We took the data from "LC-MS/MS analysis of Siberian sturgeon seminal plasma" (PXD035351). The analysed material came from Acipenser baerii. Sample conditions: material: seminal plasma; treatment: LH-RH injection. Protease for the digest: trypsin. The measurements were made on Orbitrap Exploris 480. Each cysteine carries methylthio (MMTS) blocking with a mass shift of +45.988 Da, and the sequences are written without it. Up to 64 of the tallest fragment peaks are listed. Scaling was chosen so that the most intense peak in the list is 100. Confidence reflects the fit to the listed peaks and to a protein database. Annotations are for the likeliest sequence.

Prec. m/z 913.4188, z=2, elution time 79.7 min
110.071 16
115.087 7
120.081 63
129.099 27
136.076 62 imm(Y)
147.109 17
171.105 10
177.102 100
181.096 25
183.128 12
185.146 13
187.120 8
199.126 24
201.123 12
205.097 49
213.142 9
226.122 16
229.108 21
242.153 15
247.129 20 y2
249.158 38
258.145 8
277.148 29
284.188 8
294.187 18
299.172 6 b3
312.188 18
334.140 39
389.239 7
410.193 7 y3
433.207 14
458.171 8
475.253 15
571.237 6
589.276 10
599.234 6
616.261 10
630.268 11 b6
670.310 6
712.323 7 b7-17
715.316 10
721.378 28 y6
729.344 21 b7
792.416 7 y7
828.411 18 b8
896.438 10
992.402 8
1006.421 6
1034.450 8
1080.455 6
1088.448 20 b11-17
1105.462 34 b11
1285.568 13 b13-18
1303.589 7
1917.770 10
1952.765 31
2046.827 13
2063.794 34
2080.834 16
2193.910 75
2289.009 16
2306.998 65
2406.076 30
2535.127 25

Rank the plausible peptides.
INADTDVVCGAPTIYLD (0.99)

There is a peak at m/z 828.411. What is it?
Peak m/z 828.411 -> b8: the first 8 residues (INADTDVV), charge 1+.

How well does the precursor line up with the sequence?
Against the calculated m/z of 913.4210, the error is -2.4 ppm.